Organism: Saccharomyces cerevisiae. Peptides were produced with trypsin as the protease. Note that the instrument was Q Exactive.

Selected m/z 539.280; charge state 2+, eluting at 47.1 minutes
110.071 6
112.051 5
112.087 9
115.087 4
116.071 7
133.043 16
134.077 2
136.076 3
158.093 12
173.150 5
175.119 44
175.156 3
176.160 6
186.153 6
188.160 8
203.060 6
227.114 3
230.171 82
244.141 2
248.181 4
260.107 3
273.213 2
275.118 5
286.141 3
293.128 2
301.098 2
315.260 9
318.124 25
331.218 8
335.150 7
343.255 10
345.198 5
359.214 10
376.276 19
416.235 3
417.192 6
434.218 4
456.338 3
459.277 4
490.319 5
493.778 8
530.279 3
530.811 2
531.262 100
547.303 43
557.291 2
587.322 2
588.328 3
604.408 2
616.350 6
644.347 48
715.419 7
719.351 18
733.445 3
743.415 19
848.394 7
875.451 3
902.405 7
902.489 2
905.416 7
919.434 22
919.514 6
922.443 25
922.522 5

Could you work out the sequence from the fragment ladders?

At charge 2+, a precursor m/z of 539.280 gives a neutral mass of 1076.545 Da.

From the C-terminus, the y series, with water plus one proton (19.018) as its origin:
y1 175.119: +156.101 = R
y2 335.150: +160.031 = C(+57.02)
y3 434.218: +99.068 = V
y4 547.303: +113.085 = L/I
y6 719.351: +172.048 = a gap (could be D + G, in either order)
The gap from the last y ion to the whole peptide (MH+) is 358.20, which corresponds to E with the terminal +229.16

b ladder, read from the N-terminal end, beginning with a proton (1.007):
b1 359.214: +358.207 = E with the terminal +229.16
b2 416.235: +57.021 = G
b3 531.262: +115.027 = D
b4 644.347: +113.085 = L/I
b5 743.415: +99.068 = V
MH+ minus water minus the last b ion: 316.13 = a gap (could be C(+57.02) + R, in either order)

With a calculated mass of 1076.549 Da, [TMT6plex]-EGDIVC[Carbamidomethyl]R is the matched peptide. The mass differences alone cannot distinguish L from I.

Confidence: 0.99
Marked peaks: immonium R-NH3 = 112.087; immonium C(cam) = 133.043; y1-NH3 = 158.093; y1 = 175.119; cleaved tag = 230.171; internal VC[Carbamidomethyl] = 260.107; internal GDI = 286.141; y2-NH3 = 318.124; a1 = 331.218; y2 = 335.150; b1 = 359.214; b2 = 416.235; y3-NH3 = 417.192; y3 = 434.218; prec-H2O++ = 530.279; b3 = 531.262; y4 = 547.303; a4 = 616.350; b4 = 644.347; a5 = 715.419; y6 = 719.351; b5 = 743.415